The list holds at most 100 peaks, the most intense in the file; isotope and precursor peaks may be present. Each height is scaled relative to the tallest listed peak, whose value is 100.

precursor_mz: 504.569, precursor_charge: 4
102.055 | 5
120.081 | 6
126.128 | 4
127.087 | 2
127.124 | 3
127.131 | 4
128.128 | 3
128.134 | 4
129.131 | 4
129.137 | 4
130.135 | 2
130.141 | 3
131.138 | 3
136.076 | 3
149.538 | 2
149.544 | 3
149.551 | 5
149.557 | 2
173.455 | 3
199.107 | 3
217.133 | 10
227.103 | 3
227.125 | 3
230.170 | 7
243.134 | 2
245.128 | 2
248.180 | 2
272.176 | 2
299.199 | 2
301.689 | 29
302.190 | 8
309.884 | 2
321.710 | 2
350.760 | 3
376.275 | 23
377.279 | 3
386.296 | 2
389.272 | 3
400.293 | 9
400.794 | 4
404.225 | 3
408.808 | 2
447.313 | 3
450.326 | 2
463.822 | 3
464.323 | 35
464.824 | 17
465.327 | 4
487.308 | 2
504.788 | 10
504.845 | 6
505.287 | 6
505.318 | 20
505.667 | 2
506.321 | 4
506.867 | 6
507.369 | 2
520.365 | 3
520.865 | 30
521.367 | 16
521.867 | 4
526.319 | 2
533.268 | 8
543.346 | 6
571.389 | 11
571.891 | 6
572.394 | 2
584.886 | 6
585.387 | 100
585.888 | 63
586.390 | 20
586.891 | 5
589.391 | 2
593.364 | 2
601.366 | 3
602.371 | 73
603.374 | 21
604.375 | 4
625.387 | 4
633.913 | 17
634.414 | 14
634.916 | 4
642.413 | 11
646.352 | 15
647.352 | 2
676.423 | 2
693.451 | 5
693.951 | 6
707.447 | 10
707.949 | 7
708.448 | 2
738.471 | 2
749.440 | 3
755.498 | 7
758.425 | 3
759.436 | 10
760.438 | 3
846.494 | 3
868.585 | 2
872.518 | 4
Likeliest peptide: [TMT6plex]-LK[TMT6plex]VQLEPFPEK[TMT6plex]
Probability correct: 99%
Alternatives: -
Modifications: a TMT 6/10/11-plex tag on the N-terminus, a TMT 6/10/11-plex tag on K2 and a TMT 6/10/11-plex tag on K11
Formula: C87[13C]12H162N17[15N]3O23
Explained intensity: 72%
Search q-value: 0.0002
From protein: Deoxyguanosine kinase, mitochondrial (DGUOK, Q16854)
Organism: Homo sapiens
Observed mass: 2014.247 Da
Residues whose order the peaks leave open: L1-K2, P9-E10
Identified fragments: 102.055: imm(E), 120.081: imm(F), 126.128: reporter ion, 127.124: reporter ion, 127.131: reporter ion, 128.128: reporter ion, 128.134: reporter ion, 129.131: reporter ion, 129.137: reporter ion, 130.135: reporter ion, 130.141: reporter ion, 131.138: reporter ion, 199.107: int. EP-CO, 217.133: int. PF-CO, 227.103: int. EP, 230.170: intact tag, 243.134: int. LE, 245.128: int. PF, 301.689: y3++, 302.190: y3++ isotope, 350.760: b2++, 376.275: y1, 377.279: y1 isotope, 400.293: b3++, 400.794: b3++ isotope, 464.323: b4++, 464.824: b4++ isotope, 465.327: b4++ 2nd isotope, 487.308: y2-H2O, 520.865: b5++, 521.367: b5++ isotope, 521.867: b5++ 2nd isotope, 585.387: b6++, 585.888: b6++ isotope, 586.390: b6++ 2nd isotope, 586.891: b6++ 3rd isotope, 602.371: y3, 603.374: y3 isotope, 604.375: y3 2nd isotope, 633.913: b7++, 634.414: b7++ isotope, 634.916: b7++ 2nd isotope, 707.447: b8++, 707.949: b8++ isotope, 708.448: b8++ 2nd isotope, 749.440: y4, 846.494: y5

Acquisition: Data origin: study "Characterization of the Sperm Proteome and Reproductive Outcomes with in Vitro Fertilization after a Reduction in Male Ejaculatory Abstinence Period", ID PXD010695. Biological source: Homo sapiens. The proteins were cleaved with trypsin. Spectra were acquired by HCD fragmentation; the instrument was Orbitrap Fusion.